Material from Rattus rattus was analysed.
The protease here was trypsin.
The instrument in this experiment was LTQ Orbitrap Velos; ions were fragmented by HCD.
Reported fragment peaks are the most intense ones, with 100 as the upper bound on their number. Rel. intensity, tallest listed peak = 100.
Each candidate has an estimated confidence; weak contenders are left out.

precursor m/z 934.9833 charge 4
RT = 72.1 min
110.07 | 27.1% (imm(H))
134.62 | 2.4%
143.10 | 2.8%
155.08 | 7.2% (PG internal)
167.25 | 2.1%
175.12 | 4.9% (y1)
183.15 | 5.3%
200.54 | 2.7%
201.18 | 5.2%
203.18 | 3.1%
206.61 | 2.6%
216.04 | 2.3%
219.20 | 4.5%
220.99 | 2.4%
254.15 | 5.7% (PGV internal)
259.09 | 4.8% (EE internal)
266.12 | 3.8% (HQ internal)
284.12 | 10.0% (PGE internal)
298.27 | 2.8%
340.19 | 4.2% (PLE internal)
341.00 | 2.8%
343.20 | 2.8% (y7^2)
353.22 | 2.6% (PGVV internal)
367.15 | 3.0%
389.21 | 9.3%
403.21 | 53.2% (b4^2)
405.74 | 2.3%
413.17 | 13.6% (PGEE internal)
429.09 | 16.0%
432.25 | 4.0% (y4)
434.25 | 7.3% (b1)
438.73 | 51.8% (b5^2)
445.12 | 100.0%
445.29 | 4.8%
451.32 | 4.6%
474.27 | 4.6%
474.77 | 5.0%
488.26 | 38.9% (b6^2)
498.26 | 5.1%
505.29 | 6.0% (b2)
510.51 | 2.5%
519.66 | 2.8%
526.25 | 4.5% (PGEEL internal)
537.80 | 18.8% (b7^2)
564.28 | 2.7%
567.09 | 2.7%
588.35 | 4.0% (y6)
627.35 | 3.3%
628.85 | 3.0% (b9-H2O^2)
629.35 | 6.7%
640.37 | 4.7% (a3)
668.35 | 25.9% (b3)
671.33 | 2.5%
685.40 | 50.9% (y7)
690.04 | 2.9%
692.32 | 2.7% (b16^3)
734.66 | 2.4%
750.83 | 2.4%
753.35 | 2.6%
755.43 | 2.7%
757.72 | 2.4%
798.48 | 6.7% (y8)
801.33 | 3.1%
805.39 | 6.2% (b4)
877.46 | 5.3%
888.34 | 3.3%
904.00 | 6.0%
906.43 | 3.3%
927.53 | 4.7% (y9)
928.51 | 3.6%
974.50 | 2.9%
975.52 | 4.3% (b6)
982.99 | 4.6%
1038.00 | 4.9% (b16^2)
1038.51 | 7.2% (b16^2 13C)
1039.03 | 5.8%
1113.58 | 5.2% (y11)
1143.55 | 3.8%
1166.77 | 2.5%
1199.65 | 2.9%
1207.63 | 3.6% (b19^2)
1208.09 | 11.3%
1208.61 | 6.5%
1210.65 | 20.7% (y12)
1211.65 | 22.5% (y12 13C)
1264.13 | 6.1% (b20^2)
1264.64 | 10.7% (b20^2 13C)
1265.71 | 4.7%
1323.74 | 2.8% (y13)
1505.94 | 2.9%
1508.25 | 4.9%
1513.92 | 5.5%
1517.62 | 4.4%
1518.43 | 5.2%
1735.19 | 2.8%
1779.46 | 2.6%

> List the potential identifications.
(+304.21)-EAYHAVVLSYGAEDHQPLEIPGEELPGVVSAR
Chance of being right: 99%

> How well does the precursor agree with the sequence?
m/z calculated: 934.9836. Resulting error: -0.3 ppm.